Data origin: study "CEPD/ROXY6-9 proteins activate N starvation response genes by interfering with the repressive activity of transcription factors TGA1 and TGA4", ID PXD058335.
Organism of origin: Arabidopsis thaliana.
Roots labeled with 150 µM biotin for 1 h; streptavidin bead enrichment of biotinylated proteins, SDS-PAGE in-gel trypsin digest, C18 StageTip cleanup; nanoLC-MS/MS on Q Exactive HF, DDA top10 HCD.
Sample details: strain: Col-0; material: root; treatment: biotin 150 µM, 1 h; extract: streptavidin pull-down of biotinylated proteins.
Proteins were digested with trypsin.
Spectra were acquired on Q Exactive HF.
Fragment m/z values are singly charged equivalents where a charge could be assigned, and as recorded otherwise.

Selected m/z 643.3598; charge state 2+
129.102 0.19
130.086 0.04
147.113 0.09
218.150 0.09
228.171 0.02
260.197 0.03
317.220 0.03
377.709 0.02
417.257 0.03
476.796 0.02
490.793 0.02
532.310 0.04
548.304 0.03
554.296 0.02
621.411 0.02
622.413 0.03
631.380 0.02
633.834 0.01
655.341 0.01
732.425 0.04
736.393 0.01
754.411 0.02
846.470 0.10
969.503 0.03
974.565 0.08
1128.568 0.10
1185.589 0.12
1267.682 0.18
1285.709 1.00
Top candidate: (pyro)-QTVKNTVSQVAK
Match confidence: very strong, 99%
Elemental formula: C55H96N16O19
Theoretical neutral mass: 1284.7038 Da
Bond coverage: 8 of 11
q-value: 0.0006
Neutral mass: 1284.705 Da
Order taken from the database: Q1-V3, S8-Q9
Peak assignments:
129.102 0.19 y1-H2O+
130.086 0.04 y1-NH3+
147.113 0.09 y1+
218.150 0.09 y2+
228.171 0.02 unassigned
260.197 0.03 unassigned
317.220 0.03 y3+
377.709 0.02 b7++
417.257 0.03 unassigned
476.796 0.02 unassigned
490.793 0.02 unassigned
532.310 0.04 y5+
548.304 0.03 unassigned
554.296 0.02 b5+
621.411 0.02 unassigned
622.413 0.03 unassigned
631.380 0.02 y6+
633.834 0.01 unassigned
655.341 0.01 b6+
732.425 0.04 y7+
736.393 0.01 b7-H2O+
754.411 0.02 b7+
846.470 0.10 y8+
969.503 0.03 b9+
974.565 0.08 y9+
1128.568 0.10 unassigned
1185.589 0.12 unassigned
1267.682 0.18 unassigned
1285.709 1.00 p+